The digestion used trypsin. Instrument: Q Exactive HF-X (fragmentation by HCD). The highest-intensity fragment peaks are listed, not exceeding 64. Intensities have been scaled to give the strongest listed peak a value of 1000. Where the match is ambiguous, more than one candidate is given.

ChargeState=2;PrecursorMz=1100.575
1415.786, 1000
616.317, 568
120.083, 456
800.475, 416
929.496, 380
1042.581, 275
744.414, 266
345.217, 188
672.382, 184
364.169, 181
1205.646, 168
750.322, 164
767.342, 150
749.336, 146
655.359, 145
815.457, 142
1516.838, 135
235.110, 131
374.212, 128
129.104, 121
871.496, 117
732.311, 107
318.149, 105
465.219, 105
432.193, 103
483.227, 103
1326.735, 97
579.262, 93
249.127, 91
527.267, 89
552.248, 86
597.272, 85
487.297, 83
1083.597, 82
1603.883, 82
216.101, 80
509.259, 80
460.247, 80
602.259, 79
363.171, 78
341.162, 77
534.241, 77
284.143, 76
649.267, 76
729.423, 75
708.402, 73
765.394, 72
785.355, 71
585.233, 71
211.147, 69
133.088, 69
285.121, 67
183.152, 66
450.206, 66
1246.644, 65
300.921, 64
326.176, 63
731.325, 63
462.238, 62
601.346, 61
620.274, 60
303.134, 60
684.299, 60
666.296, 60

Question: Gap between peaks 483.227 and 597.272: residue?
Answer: Peak-to-peak difference 114.045; matches asparagine (N), residue mass 114.043.

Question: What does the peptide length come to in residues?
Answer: Its length is 20 residues.

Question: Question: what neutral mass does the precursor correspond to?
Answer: 2199.135 Da, where the mass equals 2 times (m/z − 1.00728).

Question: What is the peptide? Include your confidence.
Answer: FSFTNSTPLYINAKPWGSVA (confidence 99%)

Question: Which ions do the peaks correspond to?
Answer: immonium F (120.08) | int PL-28 (183.15) | int PL (211.15) | int TN (216.10) | b2 (235.11) | int FT (249.13) | int PW (284.14) | int TNS-18 (285.12) | int TNS (303.13) | int PWG (341.16) | int FTN (363.17) | b3-18 (364.17) | int PLY (374.21) | int SFTN (450.21) | int YINA (462.24) | b4-18 (465.22) | b4 (483.23) | int PLYI (487.30) | int PWGSV (527.27) | b5-18 (579.26) | b5 (597.27) | int PLYIN (601.35) | y6 (616.32) | b6-18 (666.30) | int PLYINA (672.38) | y13^2 (708.40) | y7 (744.41) | b7-18 (767.34) | b7 (785.36) | y8 (815.46) | y9 (929.50) | y10 (1042.58) | y11 (1205.65) | y13 (1415.79) | y14 (1516.84) | y15 (1603.88)

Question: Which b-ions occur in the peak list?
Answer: b2, b4, b5 and b7.

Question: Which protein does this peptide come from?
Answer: inorganic diphosphatase (KII88_00915, A0AB35FWP2, Leuconostoc gelidum), residues 98 to 117; number of other genes with the same peptide: 2.